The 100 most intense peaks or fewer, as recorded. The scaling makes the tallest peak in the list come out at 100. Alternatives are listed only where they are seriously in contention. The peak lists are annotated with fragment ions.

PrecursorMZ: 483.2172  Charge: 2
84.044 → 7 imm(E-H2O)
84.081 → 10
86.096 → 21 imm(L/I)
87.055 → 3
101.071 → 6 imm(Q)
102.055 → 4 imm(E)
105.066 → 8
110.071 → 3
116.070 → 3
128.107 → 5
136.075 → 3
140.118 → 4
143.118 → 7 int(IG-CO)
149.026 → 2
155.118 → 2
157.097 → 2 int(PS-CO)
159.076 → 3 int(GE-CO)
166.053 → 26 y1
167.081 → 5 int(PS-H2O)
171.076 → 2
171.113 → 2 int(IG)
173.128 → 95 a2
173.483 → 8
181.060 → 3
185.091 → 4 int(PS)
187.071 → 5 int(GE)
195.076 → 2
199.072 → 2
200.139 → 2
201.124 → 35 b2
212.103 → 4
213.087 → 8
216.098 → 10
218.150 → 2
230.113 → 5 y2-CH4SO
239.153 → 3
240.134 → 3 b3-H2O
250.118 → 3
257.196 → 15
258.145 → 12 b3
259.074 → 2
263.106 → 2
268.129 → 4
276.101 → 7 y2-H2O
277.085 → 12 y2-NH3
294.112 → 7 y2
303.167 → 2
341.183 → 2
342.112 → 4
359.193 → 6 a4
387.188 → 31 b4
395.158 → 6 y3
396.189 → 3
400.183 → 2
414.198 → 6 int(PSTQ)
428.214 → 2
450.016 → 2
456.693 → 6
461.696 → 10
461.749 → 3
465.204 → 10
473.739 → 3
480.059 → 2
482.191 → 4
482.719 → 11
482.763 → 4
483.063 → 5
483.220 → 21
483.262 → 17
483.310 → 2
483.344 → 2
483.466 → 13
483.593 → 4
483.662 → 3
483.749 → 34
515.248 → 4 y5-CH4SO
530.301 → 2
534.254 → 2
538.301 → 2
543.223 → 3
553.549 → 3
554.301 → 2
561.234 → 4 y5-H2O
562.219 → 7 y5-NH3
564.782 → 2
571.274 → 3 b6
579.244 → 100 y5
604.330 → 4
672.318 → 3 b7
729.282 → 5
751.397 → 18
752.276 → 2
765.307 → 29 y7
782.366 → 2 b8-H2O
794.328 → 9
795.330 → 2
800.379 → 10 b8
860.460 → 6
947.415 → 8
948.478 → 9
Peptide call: SIGEPSTQM(+15.99), firm
Chemical formula: C38H64N10O17S; Calculated monoisotopic mass: 964.4172 Da; Precursor mass error: +2.8 ppm; Matched intensity: 57%; Cleavages seen: 6 of 8; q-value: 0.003; Protein match: DNA-directed RNA polymerase I subunit RPA1 (POLR1A, O95602); Organism: Homo sapiens; Residues the ladder does not order: S1-I2, P5-S6

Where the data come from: The analysed material came from Homo sapiens. The sample: run type: fraction series; strain: SK-N-MC expressing HLA-A*02:01; material: cells; health: Ewing sarcoma; treatment: untreated; extract: HLA class I peptides (bb7.2 immunoprecipitation); fraction: 2. Enzyme: none (no digestion step). Instrument: Orbitrap Fusion.